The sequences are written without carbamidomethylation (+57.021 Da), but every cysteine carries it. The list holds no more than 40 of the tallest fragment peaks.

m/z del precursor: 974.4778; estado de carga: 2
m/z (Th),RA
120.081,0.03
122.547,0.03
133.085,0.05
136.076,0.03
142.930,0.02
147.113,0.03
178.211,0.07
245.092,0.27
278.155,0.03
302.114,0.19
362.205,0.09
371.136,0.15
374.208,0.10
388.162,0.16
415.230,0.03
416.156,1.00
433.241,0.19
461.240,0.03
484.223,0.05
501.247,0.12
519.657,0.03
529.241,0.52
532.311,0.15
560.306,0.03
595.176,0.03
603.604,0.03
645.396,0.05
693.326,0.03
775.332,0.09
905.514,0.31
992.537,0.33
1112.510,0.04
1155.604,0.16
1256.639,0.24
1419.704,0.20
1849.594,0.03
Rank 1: FN[Ammonia-loss]GNLYTYSPYLVASQK (moderate, 70%)
Observed mass: 1946.941 Da
Fragment assignments:
147.113  y1 +K
362.205  y3 +SQ
433.241  y4 +A
532.311  y5 +V
645.396  y6 +L
905.514  y8 +PY
992.537  y9 +S
1155.604  y10 +Y
1256.639  y11 +T
1419.704  y12 +Y
245.092  b2 +FN[Ammonia-loss]
302.114  b3 +G
416.156  b4 +N
529.241  b5 +L
415.230  y4-H2O
775.332  b7-H2O
388.162  a4
501.247  a5
374.208  internal-PYL
461.240  internal-SPYL
120.081  imm(F)
136.076  imm(Y)

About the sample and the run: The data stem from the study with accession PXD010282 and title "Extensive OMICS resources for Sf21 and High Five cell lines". Species in the dataset: Spodoptera frugiperda and Trichoplusia ni. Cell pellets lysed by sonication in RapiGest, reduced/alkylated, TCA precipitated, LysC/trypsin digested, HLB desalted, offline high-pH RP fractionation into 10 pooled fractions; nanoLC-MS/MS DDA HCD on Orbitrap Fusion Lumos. Recorded for this sample: strain: High Five; material: cells; extract: tryptic peptides, high pH reversed-phase prefractionated; method: MaxQuant Andromeda peak list, HCD FTMS. Proteins were digested with trypsin. Fragments with a clear isotope pattern were recalculated as singly charged ions.